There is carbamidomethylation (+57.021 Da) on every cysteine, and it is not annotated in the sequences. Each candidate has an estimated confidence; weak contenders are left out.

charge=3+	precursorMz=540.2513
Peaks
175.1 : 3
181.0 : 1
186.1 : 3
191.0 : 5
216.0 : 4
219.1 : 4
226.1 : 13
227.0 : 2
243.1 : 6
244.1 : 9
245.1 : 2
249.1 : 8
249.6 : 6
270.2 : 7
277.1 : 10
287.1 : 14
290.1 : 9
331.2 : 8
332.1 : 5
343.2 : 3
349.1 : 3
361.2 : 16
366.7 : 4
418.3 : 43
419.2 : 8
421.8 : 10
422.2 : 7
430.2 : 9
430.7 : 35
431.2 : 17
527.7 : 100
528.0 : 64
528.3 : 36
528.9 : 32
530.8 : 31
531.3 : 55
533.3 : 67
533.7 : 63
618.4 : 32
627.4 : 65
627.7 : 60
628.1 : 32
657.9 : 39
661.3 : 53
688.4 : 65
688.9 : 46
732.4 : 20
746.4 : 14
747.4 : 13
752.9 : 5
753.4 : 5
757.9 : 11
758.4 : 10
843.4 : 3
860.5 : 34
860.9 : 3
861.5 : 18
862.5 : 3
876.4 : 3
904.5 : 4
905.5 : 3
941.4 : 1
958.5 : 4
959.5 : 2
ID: NEVERCVAYHREG
Estimated probability: 0.90
Precursor error: +0.2 ppm | Matched intensity: 16% | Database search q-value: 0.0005 | Source protein: Fructose-1,6-bisphosphatase class 1 (fbp, A0A1E7YKW4) | Position in protein: 323-335 | Taxon: Acidithiobacillus caldus | Observed mass: 1617.732 Da | Residues the ladder does not order: V3-V7, R11-G13
Assigned peaks: 216.0 -> a2, 226.1 -> b2-H2O, 244.1 -> b2, 249.6 -> y4++, 331.2 -> y5++ or y8+++, 361.2 -> y3, 366.7 -> y6++, 661.3 -> y5, 688.4 -> y11++, 732.4 -> y6, 752.9 -> y12++, 958.5 -> b8, 959.5 -> b8 isotope

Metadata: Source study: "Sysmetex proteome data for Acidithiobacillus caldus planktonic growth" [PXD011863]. Species sampled: Acidithiobacillus caldus. Experimental condition: material: planktonic cells. Digestion of the proteins employed trypsin. The mass spectrometer was LTQ Orbitrap Elite. Fragment tolerance: 0.5 m/z.